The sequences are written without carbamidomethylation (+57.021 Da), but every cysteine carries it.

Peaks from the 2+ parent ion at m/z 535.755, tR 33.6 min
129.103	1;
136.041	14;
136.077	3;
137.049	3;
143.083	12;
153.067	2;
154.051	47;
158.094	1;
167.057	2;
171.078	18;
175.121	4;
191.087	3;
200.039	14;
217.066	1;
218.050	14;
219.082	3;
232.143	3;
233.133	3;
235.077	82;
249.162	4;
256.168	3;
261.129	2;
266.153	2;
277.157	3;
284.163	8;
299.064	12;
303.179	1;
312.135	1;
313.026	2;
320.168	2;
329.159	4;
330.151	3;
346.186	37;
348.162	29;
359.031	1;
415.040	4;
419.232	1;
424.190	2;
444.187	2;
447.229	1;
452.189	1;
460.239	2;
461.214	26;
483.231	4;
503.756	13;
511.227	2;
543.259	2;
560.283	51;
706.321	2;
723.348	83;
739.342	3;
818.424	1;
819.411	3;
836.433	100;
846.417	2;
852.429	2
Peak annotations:
| m/z | ion |
|---|---|
| 136.077 | Y immonium |
| 158.094 | y1-NH3 |
| 171.078 | b2-CH4SO |
| 175.121 | y1 |
| 217.066 | b2-H2O |
| 232.143 | y2 |
| 233.133 | internal-M(ox)L-CO |
| 235.077 | b2 |
| 249.162 | internal-LY-CO |
| 261.129 | internal-M(ox)L |
| 277.157 | internal-LY |
| 284.163 | b3-CH4SO |
| 320.168 | a3 |
| 329.159 | y3-NH3 |
| 330.151 | b3-H2O |
| 346.186 | y3 |
| 348.162 | b3 |
| 424.190 | internal-M(ox)LY |
| 444.187 | y4-NH3 |
| 447.229 | b4-CH4SO |
| 461.214 | y4 |
| 483.231 | y8-H2O^2+ |
| 503.756 | precursor-CH4SO^2+ |
| 511.227 | b4 |
| 543.259 | y5-NH3 |
| 560.283 | y5 |
| 706.321 | y6-NH3 |
| 723.348 | y6 |
| 818.424 | y7-H2O |
| 819.411 | y7-NH3 |
| 836.433 | y7 |
Peptide call: SM(ox)LYVDNGR
Posterior probability: 99%
Elemental formula: C44H71N13O16S; Monoisotopic mass: 1069.4862 Da; Bonds covered: 7 of 8; From protein: Nodal homolog (NODAL, Q96S42); Species: Homo sapiens

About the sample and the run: This one is from Homo sapiens. Tandem mass spectra were obtained by HCD.